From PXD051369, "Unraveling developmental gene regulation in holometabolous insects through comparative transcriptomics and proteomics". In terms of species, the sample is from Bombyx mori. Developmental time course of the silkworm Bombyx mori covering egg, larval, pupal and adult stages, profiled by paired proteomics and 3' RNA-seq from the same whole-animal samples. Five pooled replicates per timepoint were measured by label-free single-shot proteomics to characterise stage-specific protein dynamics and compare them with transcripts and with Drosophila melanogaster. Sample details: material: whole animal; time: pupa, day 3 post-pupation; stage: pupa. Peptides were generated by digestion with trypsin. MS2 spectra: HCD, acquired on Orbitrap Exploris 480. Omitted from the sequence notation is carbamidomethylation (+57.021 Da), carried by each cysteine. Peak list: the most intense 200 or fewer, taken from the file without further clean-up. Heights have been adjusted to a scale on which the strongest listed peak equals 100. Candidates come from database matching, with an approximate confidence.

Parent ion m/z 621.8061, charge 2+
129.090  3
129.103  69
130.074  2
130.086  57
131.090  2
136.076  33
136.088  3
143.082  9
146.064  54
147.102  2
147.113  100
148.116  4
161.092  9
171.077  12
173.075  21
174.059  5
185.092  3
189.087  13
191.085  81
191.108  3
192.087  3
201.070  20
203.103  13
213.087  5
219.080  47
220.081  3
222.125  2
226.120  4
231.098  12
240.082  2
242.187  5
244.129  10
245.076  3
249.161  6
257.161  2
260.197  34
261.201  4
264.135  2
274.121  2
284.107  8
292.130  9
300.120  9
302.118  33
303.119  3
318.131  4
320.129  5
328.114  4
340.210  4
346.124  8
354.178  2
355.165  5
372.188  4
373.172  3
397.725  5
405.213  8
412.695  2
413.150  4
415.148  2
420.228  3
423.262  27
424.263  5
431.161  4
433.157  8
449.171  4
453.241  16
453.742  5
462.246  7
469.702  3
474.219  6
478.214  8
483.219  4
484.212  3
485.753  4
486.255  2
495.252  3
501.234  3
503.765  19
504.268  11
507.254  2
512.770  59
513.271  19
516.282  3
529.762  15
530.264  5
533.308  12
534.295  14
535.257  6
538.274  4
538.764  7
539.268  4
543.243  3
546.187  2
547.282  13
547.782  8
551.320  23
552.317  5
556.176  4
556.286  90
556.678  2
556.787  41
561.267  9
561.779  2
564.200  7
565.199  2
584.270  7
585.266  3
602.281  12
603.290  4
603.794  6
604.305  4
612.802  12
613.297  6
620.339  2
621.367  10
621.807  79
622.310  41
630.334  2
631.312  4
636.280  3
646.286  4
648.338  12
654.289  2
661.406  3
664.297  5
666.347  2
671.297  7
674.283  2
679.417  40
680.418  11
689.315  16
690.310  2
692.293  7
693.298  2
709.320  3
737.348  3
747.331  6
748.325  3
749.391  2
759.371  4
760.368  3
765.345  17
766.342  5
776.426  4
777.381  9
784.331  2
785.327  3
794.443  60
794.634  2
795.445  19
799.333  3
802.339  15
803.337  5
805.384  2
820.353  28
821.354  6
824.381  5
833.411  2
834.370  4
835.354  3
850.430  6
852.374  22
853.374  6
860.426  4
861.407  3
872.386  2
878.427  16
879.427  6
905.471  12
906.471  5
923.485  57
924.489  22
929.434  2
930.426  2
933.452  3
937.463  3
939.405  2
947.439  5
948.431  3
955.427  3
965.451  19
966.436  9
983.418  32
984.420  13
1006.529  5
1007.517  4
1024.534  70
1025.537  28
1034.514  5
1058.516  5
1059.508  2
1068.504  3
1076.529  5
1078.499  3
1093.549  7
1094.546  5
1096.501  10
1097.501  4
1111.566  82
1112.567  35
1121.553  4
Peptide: MSTEDKQYLK (prob. 0.99)
Modified residues: none | Chemical formula: C53H87N13O19S | Monoisotopic mass: 1241.5962 Da | Precursor mass error: +1.2 ppm | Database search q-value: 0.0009 | Neutral mass: 1241.598 Da
Fragment assignments:
y1 +K: 147.113
y2 +L: 260.197
y3 +Y: 423.262
y4 +Q: 551.320
y5 +K: 679.417
y5²⁺: 340.210
y6 +D: 794.443
y6²⁺: 397.725
y7 +E: 923.485
y7²⁺: 462.246
y8 +T: 1024.534
y8²⁺: 512.770
y9 +S: 1111.566
y9²⁺: 556.286
b2 +MS: 219.080
b3 +T: 320.129
b4 +E: 449.171
b5 +D: 564.200
b6 +K: 692.293
b7 +Q: 820.353
b8 +Y: 983.418
b9 +L: 1096.501
y1-H2O: 129.103
y1-NH3: 130.086
y2-H2O: 242.187
y4-H2O: 533.308
y4-NH3: 534.295
y6-H2O: 776.426
y7-H2O: 905.471
y7-H2O²⁺: 453.241
y8-H2O: 1006.529
y8-H2O²⁺: 503.765
y9-H2O: 1093.549
y9-H2O²⁺: 547.282
b2-H2O: 201.070
b3-H2O: 302.118
b4-H2O: 431.161
b5-H2O: 546.187
b6-H2O: 674.283
b7-H2O: 802.339
b9-H2O: 1078.499
a2: 191.085
a3: 292.130
a6: 664.297
a8: 955.427
a9: 1068.504
p-H2O²⁺: 612.802
p²⁺: 621.807
internal-ST-CO: 161.092
internal-ST-H2O: 171.077
internal-ST: 189.087
internal-TE-CO: 203.103
internal-TE-H2O: 213.087
internal-TE: 231.098
internal-DK: 244.129
internal-ED: 245.076
internal-KQ: 257.161
internal-STE-H2O: 300.120
internal-STE: 318.131
internal-TED-H2O: 328.114
internal-TED: 346.124
internal-EDK-H2O: 355.165
internal-DKQ: 372.188
internal-EDK: 373.172
internal-QYL: 405.213
internal-KQY: 420.228
internal-STED: 433.157
internal-TEDK: 474.219
internal-EDKQ: 501.234
internal-DKQY: 535.257
immonium Y: 136.076
y1-NH3 isotope: 131.090
y1 isotope: 148.116
a2 isotope: 192.087
b2 isotope: 220.081
y2 isotope: 261.201
b3-H2O isotope: 303.119
y3 isotope: 424.263
y7-H2O²⁺ isotope: 453.742
y8-H2O²⁺ isotope: 504.268
y8²⁺ isotope: 513.271
y9-H2O²⁺ isotope: 547.782
y9²⁺ isotope: 556.787
b5 isotope: 565.199
p²⁺ isotope: 622.310
y5 isotope: 680.418
b6 isotope: 693.298
y6 isotope: 795.445
b7-H2O isotope: 803.337
b7 isotope: 821.354
y7-H2O isotope: 906.471
y7 isotope: 924.489
b8 isotope: 984.420
y8 isotope: 1025.537
y9-H2O isotope: 1094.546
b9 isotope: 1097.501
y9 isotope: 1112.567